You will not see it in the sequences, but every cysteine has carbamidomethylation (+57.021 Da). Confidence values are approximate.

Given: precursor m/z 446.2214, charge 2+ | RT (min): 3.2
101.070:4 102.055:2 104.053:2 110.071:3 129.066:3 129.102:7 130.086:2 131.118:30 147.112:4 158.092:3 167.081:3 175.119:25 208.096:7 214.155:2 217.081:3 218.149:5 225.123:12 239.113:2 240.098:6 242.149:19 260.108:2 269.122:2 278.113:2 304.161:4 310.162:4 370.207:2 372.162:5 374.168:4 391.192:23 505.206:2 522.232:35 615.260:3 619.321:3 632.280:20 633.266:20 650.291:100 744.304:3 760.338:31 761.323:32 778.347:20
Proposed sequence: LQQMSER
Estimated confidence: confident
Molecular formula: C35H62N12O13S
Monoisotopic mass: 890.4280 Da
Intensity explained: 80%
Bond coverage: 6 of 6
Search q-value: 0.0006
Order taken from the database: none
Peak identities: immonium Q (101.070), immonium E (102.055), immonium M (104.053), y1-NH3 (158.092), y1 (175.119), a2 (214.155), internal-SE (217.081), b2-NH3 (225.123), b2 (242.149), internal-QM (260.108), y2 (304.161), b3 (370.207), y3-NH3 (374.168), y3 (391.192), y4-NH3 (505.206), y4 (522.232), y5-H2O (632.280), y5-NH3 (633.266), y5 (650.291), y6-H2O (760.338), y6-NH3 (761.323), y6 (778.347)

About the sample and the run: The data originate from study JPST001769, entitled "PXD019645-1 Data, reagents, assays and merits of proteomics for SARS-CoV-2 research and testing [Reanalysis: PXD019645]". Cell line proteomes, likely fractionated for deep coverage and in part stable isotope labelled; LC-MS/MS on Orbitrap Fusion Lumos; reprocessed with MaxQuant. Peptides were generated by digestion with trypsin. Mass spectrometer: Orbitrap Fusion Lumos.